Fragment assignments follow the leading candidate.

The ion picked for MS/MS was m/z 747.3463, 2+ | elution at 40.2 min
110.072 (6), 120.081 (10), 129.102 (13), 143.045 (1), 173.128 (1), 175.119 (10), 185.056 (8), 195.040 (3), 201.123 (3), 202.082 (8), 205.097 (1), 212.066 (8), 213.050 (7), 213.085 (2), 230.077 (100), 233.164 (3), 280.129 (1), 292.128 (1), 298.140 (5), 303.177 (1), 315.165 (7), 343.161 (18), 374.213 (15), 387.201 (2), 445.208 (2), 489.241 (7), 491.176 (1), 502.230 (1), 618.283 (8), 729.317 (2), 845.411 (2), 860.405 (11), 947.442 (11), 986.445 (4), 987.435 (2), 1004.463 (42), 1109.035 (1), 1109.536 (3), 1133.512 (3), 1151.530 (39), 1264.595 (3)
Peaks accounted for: y1 +R = 175.119 | y2 +Q = 303.177 | y3 +A = 374.213 | y4 +D = 489.241 | y5 +E = 618.283 | y7 +IE = 860.405 | y8 +S = 947.442 | y9 +G = 1004.463 | y10 +F = 1151.530 | b2 +DN = 230.077 | b3 +I = 343.161 | y6-H2O = 729.317 | y9-H2O = 986.445 | y10-H2O = 1133.512 | b2-H2O = 212.066 | b2-NH3 = 213.050 | b9-H2O = 987.435 | a2 = 202.082 | a3 = 315.165 | SI-CO internal = 173.128 | SI internal = 201.123 | FG internal = 205.097 | FGS internal = 292.128 | imm. F = 120.081
Putative peptide: DNIFGSIEEDAQR - 99%
Chemical formula: C62H96N18O25
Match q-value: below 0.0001
Neutral mass: 1492.678 Da

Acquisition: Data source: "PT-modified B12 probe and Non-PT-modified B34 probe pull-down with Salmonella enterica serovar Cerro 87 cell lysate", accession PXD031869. In terms of species, the sample is from Salmonella enterica subsp. enterica serovar Cerro. Recorded for this sample: strain: Cerro 87; material: cell lysate pull-down; medium: LB; treatment: PT-modified DNA probe B12 pull-down. Enzymatic digestion was performed using trypsin. Tandem mass spectra were obtained on Q Exactive.